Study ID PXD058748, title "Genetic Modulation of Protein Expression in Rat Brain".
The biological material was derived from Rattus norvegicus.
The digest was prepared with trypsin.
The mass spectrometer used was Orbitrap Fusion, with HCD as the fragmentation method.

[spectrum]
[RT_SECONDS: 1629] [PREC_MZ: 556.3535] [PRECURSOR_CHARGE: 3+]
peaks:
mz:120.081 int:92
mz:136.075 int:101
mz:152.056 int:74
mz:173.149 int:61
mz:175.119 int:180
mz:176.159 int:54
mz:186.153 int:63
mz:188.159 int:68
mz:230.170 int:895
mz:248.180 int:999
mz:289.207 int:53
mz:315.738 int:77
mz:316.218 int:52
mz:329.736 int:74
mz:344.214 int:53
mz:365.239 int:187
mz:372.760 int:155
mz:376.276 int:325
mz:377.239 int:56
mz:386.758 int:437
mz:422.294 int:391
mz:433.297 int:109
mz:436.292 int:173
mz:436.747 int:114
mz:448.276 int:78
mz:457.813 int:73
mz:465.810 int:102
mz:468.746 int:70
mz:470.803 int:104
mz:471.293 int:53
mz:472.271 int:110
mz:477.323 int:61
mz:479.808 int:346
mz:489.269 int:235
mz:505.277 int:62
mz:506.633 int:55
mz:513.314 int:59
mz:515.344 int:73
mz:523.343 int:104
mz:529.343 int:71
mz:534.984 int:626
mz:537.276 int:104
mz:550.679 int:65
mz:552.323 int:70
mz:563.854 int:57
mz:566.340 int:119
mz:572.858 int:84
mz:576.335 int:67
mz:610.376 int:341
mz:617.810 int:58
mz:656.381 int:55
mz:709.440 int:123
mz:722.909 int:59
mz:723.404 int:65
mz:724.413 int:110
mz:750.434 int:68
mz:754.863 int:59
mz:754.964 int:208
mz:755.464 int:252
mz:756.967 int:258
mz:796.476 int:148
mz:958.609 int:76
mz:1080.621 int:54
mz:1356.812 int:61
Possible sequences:
  [TMT6plex]-K[TMT6plex]ANVSVSFK[TMT6plex], confident
PTMs: a TMT 6/10/11-plex tag on the N-terminus, a TMT 6/10/11-plex tag on K1 and a TMT 6/10/11-plex tag on K9 | Chemical formula: C68[13C]12H134N15[15N]3O19 | Calculated mass: 1666.0386 Da | Precursor mass error: +0.0 ppm | Cleavages seen: 8 of 8 | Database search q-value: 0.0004 | Precursor neutral mass: 1666.039 Da | Stretches of unproven order: none
Peak labels: [(230.170, "tag ion"), (386.758, "b3 2+"), (479.808, "b5 2+"), (610.376, "y3"), (376.276, "y1"), (436.292, "b4 2+"), (796.476, "y5"), (709.440, "y4"), (470.803, "b5-H2O 2+"), (523.343, "y2"), (120.081, "imm. F"), (572.858, "b7 2+"), (448.276, "y6 2+"), (958.609, "b5"), (329.736, "b2 2+"), (529.343, "b6 2+"), (550.679, "p-NH3 3+"), (563.854, "b7-H2O 2+"), (1080.621, "y8"), (471.293, "b5-NH3 2+")]